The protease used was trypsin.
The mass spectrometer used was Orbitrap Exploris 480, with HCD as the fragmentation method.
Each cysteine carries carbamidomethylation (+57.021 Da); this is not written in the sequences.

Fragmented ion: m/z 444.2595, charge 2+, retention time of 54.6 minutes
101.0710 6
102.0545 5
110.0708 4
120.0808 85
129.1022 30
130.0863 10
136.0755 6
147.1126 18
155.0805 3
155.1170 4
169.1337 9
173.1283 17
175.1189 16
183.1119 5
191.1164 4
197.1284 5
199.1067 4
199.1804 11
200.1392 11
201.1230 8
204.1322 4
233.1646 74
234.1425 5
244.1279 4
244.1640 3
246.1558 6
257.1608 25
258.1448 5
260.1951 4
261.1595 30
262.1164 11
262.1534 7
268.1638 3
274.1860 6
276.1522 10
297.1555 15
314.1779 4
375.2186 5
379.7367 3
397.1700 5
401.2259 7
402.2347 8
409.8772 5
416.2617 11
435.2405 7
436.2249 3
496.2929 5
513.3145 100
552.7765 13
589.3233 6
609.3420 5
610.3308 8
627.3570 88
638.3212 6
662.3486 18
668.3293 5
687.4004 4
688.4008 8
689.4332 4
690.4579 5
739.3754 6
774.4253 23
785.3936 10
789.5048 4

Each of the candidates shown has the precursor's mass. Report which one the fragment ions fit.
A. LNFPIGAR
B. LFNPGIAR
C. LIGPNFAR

Option B, LFNPGIAR.

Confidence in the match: 0.99
Ions assigned: 120.0808 -> immonium F, 155.0805 -> int PG, 175.1189 -> y1, 233.1646 -> a2, 246.1558 -> y2, 257.1608 -> y5²⁺, 261.1595 -> b2, 262.1164 -> int FN, 268.1638 -> int PGI, 416.2617 -> y4, 496.2929 -> y5-NH3, 513.3145 -> y5, 610.3308 -> y6-NH3, 627.3570 -> y6, 774.4253 -> y7